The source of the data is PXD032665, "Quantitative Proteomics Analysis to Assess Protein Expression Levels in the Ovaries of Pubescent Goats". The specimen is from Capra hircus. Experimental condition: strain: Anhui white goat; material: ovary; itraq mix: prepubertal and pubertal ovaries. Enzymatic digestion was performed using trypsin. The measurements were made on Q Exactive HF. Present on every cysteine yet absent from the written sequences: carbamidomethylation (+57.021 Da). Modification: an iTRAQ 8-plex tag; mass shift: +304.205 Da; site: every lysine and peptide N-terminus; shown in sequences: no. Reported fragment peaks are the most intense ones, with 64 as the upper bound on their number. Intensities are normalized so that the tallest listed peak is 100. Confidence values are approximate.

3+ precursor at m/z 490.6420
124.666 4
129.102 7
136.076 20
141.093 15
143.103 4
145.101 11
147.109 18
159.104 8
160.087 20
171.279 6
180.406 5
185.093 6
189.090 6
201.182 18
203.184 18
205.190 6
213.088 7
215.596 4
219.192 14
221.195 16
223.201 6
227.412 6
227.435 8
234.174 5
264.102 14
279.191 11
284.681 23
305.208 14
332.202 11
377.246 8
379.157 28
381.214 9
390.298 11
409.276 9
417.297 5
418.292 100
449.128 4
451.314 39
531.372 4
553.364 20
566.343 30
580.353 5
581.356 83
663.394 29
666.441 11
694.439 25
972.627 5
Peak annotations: immonium Y (136.076) | internal PD-CO (185.093) | internal PD (213.088) | intact tag (305.208) | y3^2+ (332.202) | a1 (390.298) | b1 (418.292) | y1 (451.314) | a2 (553.364) | y2 (566.343) | b2 (581.356) | y3 (663.394) | a3 (666.441) | b3 (694.439)
Assignment: LYLLPDK
Posterior probability: 85%
Alternative assignments: IYLLPDK, probability 10%
Leucine and isoleucine cannot be told apart here.
Modified residues: only the fixed ones | Theoretical neutral mass: 1468.9115 Da | Share of listed intensity explained: 55% | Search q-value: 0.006 | Observed mass: 1468.904 Da